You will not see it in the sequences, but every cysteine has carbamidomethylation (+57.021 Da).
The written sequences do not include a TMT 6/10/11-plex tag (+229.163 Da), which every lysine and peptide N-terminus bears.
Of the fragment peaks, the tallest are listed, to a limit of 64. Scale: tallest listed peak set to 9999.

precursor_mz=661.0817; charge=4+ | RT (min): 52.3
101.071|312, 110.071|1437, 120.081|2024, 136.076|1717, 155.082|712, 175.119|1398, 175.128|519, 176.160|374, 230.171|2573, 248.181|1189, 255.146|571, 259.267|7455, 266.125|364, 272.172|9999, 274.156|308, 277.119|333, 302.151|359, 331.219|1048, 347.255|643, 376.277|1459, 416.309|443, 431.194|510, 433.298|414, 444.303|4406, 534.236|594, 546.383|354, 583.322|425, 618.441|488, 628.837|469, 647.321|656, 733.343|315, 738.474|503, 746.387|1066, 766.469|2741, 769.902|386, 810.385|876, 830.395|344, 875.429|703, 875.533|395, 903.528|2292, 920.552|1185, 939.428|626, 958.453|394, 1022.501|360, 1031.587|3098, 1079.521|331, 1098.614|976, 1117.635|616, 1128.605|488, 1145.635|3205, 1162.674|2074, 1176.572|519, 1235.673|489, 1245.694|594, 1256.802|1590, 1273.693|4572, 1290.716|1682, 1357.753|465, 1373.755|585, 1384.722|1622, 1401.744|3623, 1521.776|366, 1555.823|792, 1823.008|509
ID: TLPPQHQNQQPGFEYLM[Oxidation]DPR
Est. probability: 99%
Chemical formula: C114[13C]4H178N31[15N]O35S
Error: +0.7 ppm
Matched intensity: 72%
Bonds covered: 15 of 19
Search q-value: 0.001
Organism: Bacillus subtilis
Precursor neutral mass: 2640.298 Da
Annotated peaks: 101.07 -> Q immonium | 110.07 -> H immonium | 120.08 -> F immonium | 136.08 -> Y immonium | 155.08 -> int(PG) | 175.12 -> y1+ | 230.17 -> cleaved tag | 255.15 -> y2-NH3+ | 266.13 -> int(QH) | 272.17 -> y2+ | 277.12 -> int(FE) | 302.15 -> int(PGF) | 331.22 -> b1+ | 416.31 -> a2+ | 431.19 -> int(PGFE) | 444.30 -> b2+ | 534.24 -> y4+ | 583.32 -> y5-CH4SO+ | 628.84 -> b9-NH3++ | 647.32 -> y5+ | 733.34 -> y18+++ | 738.47 -> a5+ | 746.39 -> y6-CH4SO+ | 766.47 -> b5+ | 769.90 -> b12-NH3++ | 810.39 -> y6+ | 875.43 -> y7-CH4SO+ | 875.53 -> a6+ | 903.53 -> b6+ | 939.43 -> y7+ | 1022.50 -> y8-CH4SO+ | 1031.59 -> b7+ | 1079.52 -> y9-CH4SO+ | 1117.64 -> a8+ | 1128.61 -> b8-NH3+ | 1145.64 -> b8+ | 1176.57 -> b18-H2O++ | 1245.69 -> a9+ | 1273.69 -> b9+ | 1373.76 -> a10+ | 1384.72 -> b10-NH3+ | 1401.74 -> b10+ | 1555.82 -> b12+

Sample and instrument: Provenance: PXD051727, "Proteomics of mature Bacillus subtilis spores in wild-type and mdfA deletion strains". The sample under study is from Bacillus subtilis PY79. Sample details: strain: PY79; material: mature spores; extract: high pH reversed-phase peptide fraction; fraction: 4. Digested with trypsin. The measurements were made on Orbitrap Fusion.